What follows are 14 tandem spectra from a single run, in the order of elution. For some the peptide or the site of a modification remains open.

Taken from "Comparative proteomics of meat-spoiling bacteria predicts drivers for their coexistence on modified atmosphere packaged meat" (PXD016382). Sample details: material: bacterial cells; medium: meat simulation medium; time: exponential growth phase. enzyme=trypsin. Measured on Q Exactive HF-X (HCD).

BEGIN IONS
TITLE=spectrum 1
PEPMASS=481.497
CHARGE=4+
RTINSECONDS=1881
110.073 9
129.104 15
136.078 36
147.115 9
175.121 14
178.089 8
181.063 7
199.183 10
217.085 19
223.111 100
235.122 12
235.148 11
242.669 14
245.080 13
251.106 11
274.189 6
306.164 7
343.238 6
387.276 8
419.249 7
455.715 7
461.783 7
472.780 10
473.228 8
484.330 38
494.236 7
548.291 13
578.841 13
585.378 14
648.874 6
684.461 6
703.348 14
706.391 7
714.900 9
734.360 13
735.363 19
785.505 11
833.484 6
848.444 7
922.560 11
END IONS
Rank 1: SYDENGTPHHTVTPIVR - very strong, 99%
Ions assigned:
- y1 +R, 175.121
- y2 +V, 274.189
- y3 +I, 387.276
- y4 +P, 484.330
- y4²⁺, 242.669
- y5 +T, 585.378
- y7 +TV, 785.505
- y8 +H, 922.560
- y8²⁺, 461.783
- y10²⁺ +PH, 578.841
- y13²⁺ +NGT, 714.900
- b2 +SY, 251.106
- y12-H2O²⁺, 648.874
- y13-NH3²⁺, 706.391
- a2, 223.111
- int DE-CO, 217.085
- int PH, 235.122
- int DE, 245.080
- int TPHH, 473.228
- Imm-H, 110.073
- Imm-Y, 136.078

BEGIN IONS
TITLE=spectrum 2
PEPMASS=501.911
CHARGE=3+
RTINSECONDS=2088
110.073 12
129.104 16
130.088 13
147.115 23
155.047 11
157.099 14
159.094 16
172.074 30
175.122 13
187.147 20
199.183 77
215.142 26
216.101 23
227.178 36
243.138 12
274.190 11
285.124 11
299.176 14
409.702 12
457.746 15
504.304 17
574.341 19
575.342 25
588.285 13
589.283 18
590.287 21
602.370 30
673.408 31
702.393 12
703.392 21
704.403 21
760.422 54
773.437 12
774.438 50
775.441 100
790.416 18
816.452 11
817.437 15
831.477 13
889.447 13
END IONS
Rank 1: NTNYHQDGQWLK - strong, 90%
Ions assigned:
- y1 +K, 147.115
- y4 +QWL, 574.341
- b2 +NT, 216.101
- y1-NH3, 130.088
- Imm-H, 110.073
- Imm-W, 159.094

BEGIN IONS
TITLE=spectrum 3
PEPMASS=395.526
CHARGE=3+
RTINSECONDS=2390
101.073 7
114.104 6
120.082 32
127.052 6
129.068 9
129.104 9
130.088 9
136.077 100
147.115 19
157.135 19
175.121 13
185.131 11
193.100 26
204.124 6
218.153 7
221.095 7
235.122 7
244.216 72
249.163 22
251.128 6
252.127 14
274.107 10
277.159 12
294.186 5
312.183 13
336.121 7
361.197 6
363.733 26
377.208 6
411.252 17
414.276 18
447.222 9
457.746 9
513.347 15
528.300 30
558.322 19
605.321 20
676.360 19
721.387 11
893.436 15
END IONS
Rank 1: AGYGDYFVHR - very strong, 99%
Ions assigned:
- y1 +R, 175.121
- y2 +H, 312.183
- y3 +V, 411.252
- y4 +F, 558.322
- y5 +Y, 721.387
- y5²⁺, 361.197
- y7 +GD, 893.436
- y7²⁺, 447.222
- b2 +AG, 129.068
- a2, 101.073
- int YGD, 336.121
- Imm-F, 120.082
- Imm-Y, 136.077

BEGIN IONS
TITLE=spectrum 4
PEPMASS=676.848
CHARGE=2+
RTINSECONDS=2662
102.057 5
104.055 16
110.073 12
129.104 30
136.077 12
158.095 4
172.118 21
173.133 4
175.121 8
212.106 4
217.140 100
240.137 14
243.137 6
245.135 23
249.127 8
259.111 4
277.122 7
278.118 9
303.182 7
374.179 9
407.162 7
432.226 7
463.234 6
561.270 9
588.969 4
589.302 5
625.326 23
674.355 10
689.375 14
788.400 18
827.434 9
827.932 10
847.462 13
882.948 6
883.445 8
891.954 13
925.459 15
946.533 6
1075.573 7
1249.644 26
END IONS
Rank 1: YNEVTDELITR - strong, 90%
Ions assigned:
- y1 +R, 175.121
- y7, 847.462
- y8 +V, 946.533
- y9 +E, 1075.573
- b2 +YN, 278.118
- b3 +E, 407.162
- y1-NH3, 158.095
- Imm-E, 102.057
- Imm-Y, 136.077

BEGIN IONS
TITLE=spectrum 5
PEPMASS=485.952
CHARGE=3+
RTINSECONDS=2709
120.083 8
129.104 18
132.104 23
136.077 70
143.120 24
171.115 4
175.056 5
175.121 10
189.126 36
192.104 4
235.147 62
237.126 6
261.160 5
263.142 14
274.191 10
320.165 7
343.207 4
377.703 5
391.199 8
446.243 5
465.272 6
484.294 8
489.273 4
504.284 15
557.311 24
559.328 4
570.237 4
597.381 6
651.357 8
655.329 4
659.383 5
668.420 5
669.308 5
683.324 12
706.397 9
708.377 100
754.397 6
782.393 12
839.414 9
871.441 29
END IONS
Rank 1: VRDIIAEGIDINK - strong, 90%
Ions assigned:
- y2 +NK, 261.160
- y4 +DI, 489.273
- y6 +GI, 659.383
- b4, 484.294
- b5 +I, 597.381
- b6 +A, 668.420
- y1-H2O, 129.104
- b2-NH3²⁺, 120.083

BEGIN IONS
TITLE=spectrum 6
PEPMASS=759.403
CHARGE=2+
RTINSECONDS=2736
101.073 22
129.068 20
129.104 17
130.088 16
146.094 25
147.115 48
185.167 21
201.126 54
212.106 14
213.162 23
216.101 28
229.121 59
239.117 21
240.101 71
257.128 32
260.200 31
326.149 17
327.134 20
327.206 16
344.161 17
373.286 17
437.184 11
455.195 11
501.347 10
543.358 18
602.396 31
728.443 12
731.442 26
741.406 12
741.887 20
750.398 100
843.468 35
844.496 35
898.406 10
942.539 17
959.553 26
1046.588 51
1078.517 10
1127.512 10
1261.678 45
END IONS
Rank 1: QQSQSDLETQLLK - very strong, 99%
Ions assigned:
- y1 +K, 147.115
- y2 +L, 260.200
- y3 +L, 373.286
- y4 +Q, 501.347
- y5 +T, 602.396
- y6 +E, 731.442
- y8 +DL, 959.553
- y9 +S, 1046.588
- y11 +SQ, 1261.678
- b2 +QQ, 257.128
- b3 +S, 344.161
- y1-H2O, 129.104
- y1-NH3, 130.088
- b2-H2O, 239.117
- b2-NH3, 240.101
- b3-H2O, 326.149
- b3-NH3, 327.134
- b4-NH3, 455.195
- b8-H2O, 898.406
- b10-H2O, 1127.512
- a1, 101.073
- prec-H2O²⁺, 750.398
- int DL-CO, 201.126
- int QS, 216.101
- int DL, 229.121

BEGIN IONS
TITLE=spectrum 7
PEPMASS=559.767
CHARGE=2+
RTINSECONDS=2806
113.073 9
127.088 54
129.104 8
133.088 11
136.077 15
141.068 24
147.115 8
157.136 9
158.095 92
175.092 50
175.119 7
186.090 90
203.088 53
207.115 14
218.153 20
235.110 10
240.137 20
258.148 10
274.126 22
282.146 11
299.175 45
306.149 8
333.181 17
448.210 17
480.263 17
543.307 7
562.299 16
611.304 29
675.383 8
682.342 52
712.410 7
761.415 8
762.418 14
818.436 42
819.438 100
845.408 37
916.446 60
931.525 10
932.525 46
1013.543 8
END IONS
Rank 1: AMAYAMFASR - very strong, 99%
Ions assigned:
- y1 +R, 175.119
- y4 +FAS, 480.263
- y5 +M, 611.304
- y6 +A, 682.342
- y7 +Y, 845.408
- y8 +A, 916.446
- b2 +AM, 203.088
- b3 +A, 274.126
- y1-NH3, 158.095
- a2, 175.092
- int AY-CO, 207.115
- int AY, 235.110
- int AYA, 306.149
- Imm-Y, 136.077
Probable second peptide in the scan: NAIGSIIDDAK/2 at m/z 558.81, with y1 147.115, b2 186.090, y2 218.153, b3 299.175, y3 333.181, y4 448.210, y7 761.415, y8 818.436, y9 931.525

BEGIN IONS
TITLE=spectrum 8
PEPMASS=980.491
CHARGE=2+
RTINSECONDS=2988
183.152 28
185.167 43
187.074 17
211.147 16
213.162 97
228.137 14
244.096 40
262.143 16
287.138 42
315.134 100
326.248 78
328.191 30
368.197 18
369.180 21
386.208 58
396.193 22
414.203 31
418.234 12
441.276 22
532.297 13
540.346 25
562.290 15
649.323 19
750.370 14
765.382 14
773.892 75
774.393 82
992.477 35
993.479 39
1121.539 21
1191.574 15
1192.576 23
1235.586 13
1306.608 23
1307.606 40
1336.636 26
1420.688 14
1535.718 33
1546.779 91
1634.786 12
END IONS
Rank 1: GEGAVPITNDTELMTHFK - strong, 90%
Ions assigned:
- y4, 532.297
- y9, 1121.539
- y10 +N, 1235.586
- y11 +T, 1336.636
- y13 +PI, 1546.779
- y13²⁺, 773.892
- b2 +GE, 187.074
- b3 +G, 244.096
- b4 +A, 315.134
- b5 +V, 414.203
- y13-NH3²⁺, 765.382
- b5-H2O, 396.193
- a4, 287.138
- a5, 386.208
- int GAV, 228.137
- y13²⁺+i, 774.393
Probable second peptide in the scan: VLLVDIDAQGNATSGSGVDK/2 at m/z 980.02, with b2 213.162, y2 262.143, b3 326.248, y4 418.234, b5 540.346, y6 562.290, y7 649.323, y8 750.370, y11 992.477, y13 1191.574, y14 1306.608

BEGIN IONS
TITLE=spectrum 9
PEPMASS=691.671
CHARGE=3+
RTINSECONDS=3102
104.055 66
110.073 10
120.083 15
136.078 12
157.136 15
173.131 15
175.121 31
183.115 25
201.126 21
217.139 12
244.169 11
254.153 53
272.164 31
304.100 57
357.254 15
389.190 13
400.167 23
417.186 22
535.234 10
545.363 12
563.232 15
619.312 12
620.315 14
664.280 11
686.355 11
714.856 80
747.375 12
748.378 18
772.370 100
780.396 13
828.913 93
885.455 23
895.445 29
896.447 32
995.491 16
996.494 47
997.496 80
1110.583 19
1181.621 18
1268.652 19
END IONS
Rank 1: GDMLIDGGNTYFEDTIRR - strong, 90%
Ions assigned:
- y1 +R, 175.121
- y4 +TIR, 545.363
- y12²⁺, 714.856
- y13²⁺ +D, 772.370
- y14²⁺ +I, 828.913
- y15²⁺ +L, 885.455
- b3 +GDM, 304.100
- b4 +L, 417.186
- a4, 389.190
- Imm-M, 104.055
- Imm-F, 120.083
- Imm-Y, 136.078
Probable second peptide in the scan: ISAITFQSLEDR/2 at m/z 690.37, with b2 201.126, b3 272.164, y5 619.312, y6 747.375, y8 995.491

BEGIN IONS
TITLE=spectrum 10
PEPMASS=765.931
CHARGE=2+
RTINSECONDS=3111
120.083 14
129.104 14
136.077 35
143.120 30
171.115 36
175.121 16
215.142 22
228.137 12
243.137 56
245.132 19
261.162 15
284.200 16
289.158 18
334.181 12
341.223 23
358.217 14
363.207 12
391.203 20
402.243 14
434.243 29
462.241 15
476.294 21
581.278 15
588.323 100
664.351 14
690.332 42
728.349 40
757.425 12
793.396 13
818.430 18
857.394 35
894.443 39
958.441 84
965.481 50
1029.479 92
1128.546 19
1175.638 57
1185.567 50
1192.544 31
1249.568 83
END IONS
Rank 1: ELIPFIKPGMTER - strong, 90%
Ions assigned:
- y1 +R, 175.121
- y6, 690.332
- y7 +K, 818.430
- y10 +PFI, 1175.638
- y10²⁺, 588.323
- b2 +EL, 243.137
- a2, 215.142
- prec-NH3²⁺, 757.425
- int IPF, 358.217
- Imm-F, 120.083
Probable second peptide in the scan: GLIGYATEFM[+15.9949]SATR/2 at m/z 766.88, with b2 171.115, b3 284.200, b4 341.223, y4 434.243, y5 581.278, y6 728.349, y7 857.394, y8 958.441, y9 1029.479, y10 1192.544, y11 1249.568

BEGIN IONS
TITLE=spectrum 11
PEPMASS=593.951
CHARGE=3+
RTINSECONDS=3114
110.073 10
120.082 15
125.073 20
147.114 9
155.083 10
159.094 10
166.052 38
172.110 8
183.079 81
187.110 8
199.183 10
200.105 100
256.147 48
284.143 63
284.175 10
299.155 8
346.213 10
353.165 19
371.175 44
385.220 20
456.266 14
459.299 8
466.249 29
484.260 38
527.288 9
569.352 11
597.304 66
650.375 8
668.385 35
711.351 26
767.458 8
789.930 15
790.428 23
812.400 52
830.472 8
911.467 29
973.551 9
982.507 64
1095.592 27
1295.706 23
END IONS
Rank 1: DYHNDSFAEELLAQK - strong, 90%
Ions assigned:
- y1 +K, 147.114
- y3 +AQ, 346.213
- y4 +L, 459.299
- y7 +EEL, 830.472
- Imm-H, 110.073
- Imm-F, 120.082

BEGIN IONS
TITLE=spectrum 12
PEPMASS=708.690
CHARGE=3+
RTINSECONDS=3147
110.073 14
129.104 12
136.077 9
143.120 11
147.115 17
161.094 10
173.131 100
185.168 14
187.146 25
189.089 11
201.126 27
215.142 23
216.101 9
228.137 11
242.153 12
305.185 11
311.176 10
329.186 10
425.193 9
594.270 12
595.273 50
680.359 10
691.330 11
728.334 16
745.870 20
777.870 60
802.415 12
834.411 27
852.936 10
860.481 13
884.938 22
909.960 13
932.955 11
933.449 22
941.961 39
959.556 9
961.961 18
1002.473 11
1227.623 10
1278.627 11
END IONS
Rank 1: AGINTIVELTDRTEADM[+15.9949]MK - weak, 50%; or AGINTIVELTDRTEADMM[+15.9949]K - weak, 40%
Same sequence; the site is what is uncertain.
Ions assigned for the leading candidate:
- y1 +K, 147.115
- y3 +M[+15.9949]M, 425.193
- y12²⁺, 728.334
- y13²⁺ +V, 777.870
- y14²⁺ +I, 834.411
- y15²⁺ +T, 884.938
- y16²⁺ +N, 941.961
- b3 +AGI, 242.153
- y1-H2O, 129.104
- y13-CH4SO²⁺, 745.870
- y14-CH4SO²⁺, 802.415
- y15-CH4SO²⁺, 852.936
- y16-CH4SO²⁺, 909.960
- y16-H2O²⁺, 932.955
- y16-NH3²⁺, 933.449
- int INT-H2O, 311.176
- int INT, 329.186

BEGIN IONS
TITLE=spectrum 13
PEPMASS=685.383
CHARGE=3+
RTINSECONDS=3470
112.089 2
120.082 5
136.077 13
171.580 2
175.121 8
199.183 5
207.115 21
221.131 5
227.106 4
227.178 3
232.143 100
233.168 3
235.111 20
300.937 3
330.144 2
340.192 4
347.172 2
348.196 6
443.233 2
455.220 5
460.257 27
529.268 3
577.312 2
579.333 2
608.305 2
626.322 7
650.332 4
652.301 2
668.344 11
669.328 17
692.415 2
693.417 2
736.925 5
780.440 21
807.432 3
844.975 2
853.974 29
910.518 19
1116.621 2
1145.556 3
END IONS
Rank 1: AYLFSSLRPTPELSFAVR - very strong, 99%
Ions assigned:
- y1 +R, 175.121
- y5, 579.333
- y6 +L, 692.415
- y10, 1116.621
- y13²⁺ +SLR, 736.925
- y14²⁺ +S, 780.440
- y15²⁺ +F, 853.974
- y16²⁺ +L, 910.518
- b2 +AY, 235.111
- b3 +L, 348.196
- b6 +FSS, 669.328
- y15-H2O²⁺, 844.975
- a2, 207.115
- int PE, 227.106
- int PEL, 340.192
- Imm-R-NH3, 112.089
- Imm-F, 120.082
- Imm-Y, 136.077

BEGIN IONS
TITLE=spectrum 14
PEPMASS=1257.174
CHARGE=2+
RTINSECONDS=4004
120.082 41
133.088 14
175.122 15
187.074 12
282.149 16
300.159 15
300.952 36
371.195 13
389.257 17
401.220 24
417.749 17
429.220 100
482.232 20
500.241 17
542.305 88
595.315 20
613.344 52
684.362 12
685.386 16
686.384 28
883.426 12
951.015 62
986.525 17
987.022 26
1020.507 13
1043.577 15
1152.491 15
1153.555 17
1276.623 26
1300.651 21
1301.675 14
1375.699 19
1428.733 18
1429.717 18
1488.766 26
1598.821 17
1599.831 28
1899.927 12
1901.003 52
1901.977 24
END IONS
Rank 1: [-17.0265]-QVAFLAPTTILVQQHYETMLAR - strong, 90%
Ions assigned:
- y1 +R, 175.122
- y8, 1020.507
- y10 +QQ, 1276.623
- y11 +V, 1375.699
- y12 +L, 1488.766
- y16, 1901.003
- y16²⁺, 951.015
- y17²⁺ +A, 986.525
- b3 +[-17.0265]-QVA, 282.149
- b4 +F, 429.220
- b5 +L, 542.305
- b6 +A, 613.344
- a4, 401.220
- int PTT, 300.159
- int APTT, 371.195
- Imm-F, 120.082
- y17²⁺+i, 987.022
Probable second peptide in the scan: EAGELLATEGIQFDQAYTSVLTR/2 at m/z 1256.65, with y3 389.257, b5 500.241, b7 684.362, y12 1428.733